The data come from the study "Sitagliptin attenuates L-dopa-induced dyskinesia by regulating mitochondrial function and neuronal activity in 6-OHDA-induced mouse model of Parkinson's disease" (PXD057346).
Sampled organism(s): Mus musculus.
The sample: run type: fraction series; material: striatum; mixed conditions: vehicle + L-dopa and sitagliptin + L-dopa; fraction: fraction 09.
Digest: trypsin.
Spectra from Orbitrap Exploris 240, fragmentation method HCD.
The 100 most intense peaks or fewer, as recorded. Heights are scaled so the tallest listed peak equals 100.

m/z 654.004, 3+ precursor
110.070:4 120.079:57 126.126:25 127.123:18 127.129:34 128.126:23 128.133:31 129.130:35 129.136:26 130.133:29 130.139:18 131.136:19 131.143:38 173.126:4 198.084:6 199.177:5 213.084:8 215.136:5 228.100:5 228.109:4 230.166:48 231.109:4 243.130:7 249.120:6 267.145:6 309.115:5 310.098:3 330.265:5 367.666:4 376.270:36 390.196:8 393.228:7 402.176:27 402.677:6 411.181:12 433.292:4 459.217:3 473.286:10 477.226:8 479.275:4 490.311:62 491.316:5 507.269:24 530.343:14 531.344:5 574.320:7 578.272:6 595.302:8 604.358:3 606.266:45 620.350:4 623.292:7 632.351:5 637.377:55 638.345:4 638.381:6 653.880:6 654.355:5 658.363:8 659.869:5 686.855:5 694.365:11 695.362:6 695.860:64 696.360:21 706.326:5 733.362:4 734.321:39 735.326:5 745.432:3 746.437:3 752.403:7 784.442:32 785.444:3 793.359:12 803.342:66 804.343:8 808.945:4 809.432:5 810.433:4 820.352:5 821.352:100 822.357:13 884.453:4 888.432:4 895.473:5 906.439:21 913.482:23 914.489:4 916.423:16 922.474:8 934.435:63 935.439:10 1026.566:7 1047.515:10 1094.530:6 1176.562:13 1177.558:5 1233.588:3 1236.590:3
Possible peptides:
1) (+229.16)-C(+57.02)SEQSLIEFFNK(+229.16) | 99%
Modifications: a TMT 6/10/11-plex tag on the N-terminus, carbamidomethylation on C1 and a TMT 6/10/11-plex tag on K12
Elemental formula: C82[13C]8H140N18[15N]2O26S
Protein: Retinoblastoma-like protein 2 (Rbl2, Q64700)
Protein positions: 117-128
Organism: Mus musculus
Residues whose order the peaks leave open: none
Labelled peaks: y1+ 376.270 | y2+ 490.311 | y3+ 637.377 | y4+ 784.442 | y5+ 913.482 | y6+ 1026.566 | b1+ 390.196 | b2+ 477.226 | b3+ 606.266 | b4+ 734.321 | b5+ 821.352 | b6+ 934.435 | b7+ 1047.515 | b8+ 1176.562 | y2-NH3+ 473.286 | y3-NH3+ 620.350 | y5-H2O+ 895.473 | b2-H2O+ 459.217 | b5-H2O+ 803.342 | b6-H2O+ 916.423 | a3+ 578.272 | a4+ 706.326 | a5+ 793.359 | a6+ 906.439 | int. IE-CO 215.136 | int. IE 243.130 | imm. F 120.079 | cleaved tag 230.166 | reporter ion 126.126 | reporter ion 127.123 | reporter ion 127.129 | reporter ion 128.126 | reporter ion 128.133 | reporter ion 129.130 | reporter ion 129.136 | reporter ion 130.133 | reporter ion 130.139 | reporter ion 131.136 | reporter ion 131.143 | y2+ isotope 491.316 | y3+ isotope 638.381 | b4+ isotope 735.326 | y4+ isotope 785.444 | b5-H2O+ isotope 804.343 | b5+ isotope 822.357 | y5+ isotope 914.489 | b6+ isotope 935.439 | b8+ isotope 1177.558